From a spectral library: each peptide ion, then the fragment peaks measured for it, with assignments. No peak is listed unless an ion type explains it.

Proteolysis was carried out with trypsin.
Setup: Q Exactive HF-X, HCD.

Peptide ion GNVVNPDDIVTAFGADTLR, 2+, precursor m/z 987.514
155.05 44 b2-NH3
172.07 534 b2
175.12 84 y1
214.12 67 int. NV
243.15 185 a3
271.14 999 b3
313.19 80 int. NVV
328.12 84 int. PDD
342.22 84 a4
353.19 39 b4-NH3
370.21 233 b4
389.26 126 y3
441.20 60 int. PDDI
456.26 42 a5
467.23 145 b5-NH3
484.26 104 b5
504.28 46 y4
575.32 155 y5
632.35 224 y6
745.89 77 y14^2
779.42 228 y7
850.45 164 y8
951.50 371 y9
1050.57 323 y10
1163.66 104 y11
1278.68 87 y12
1393.72 63 y13
1490.77 759 y14
1604.81 277 y15
1703.87 33 y16
Confidence: 99%

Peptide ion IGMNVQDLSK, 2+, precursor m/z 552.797
104.05 474 imm(M)
129.10 250 y1-H2O
130.09 33 y1-NH3
143.12 91 a2
147.11 84 y1
161.08 54 int. GM-CO
171.12 259 b2
186.13 41 int. NV-CO
189.07 45 int. GM
214.12 41 int. NV
216.14 33 y2-H2O
234.15 158 y2
244.09 35 int. QD
246.09 99 int. MN
302.16 32 b3
303.12 98 int. GMN
343.17 45 int. VQD
345.16 34 int. MNV
347.23 121 y3
357.18 33 int. QDL
399.18 51 b4-NH3
402.18 55 int. GMNV
416.20 53 b4
457.21 58 int. NVQD
459.23 30 y8-NH3^2
462.26 174 y4
467.74 27 y8^2
487.27 33 a5
498.24 30 b5-NH3
515.27 42 b5
543.79 27 precursor-H2O^2
572.31 71 y5-H2O
573.30 107 y5-NH3
590.32 390 y5
689.39 297 y6
741.33 36 b7-NH3
758.36 38 b7
786.41 95 y7-NH3
803.43 517 y7
934.48 232 y8
973.49 26 y9-H2O
974.47 55 y9-NH3
991.50 999 y9
Confidence: 99%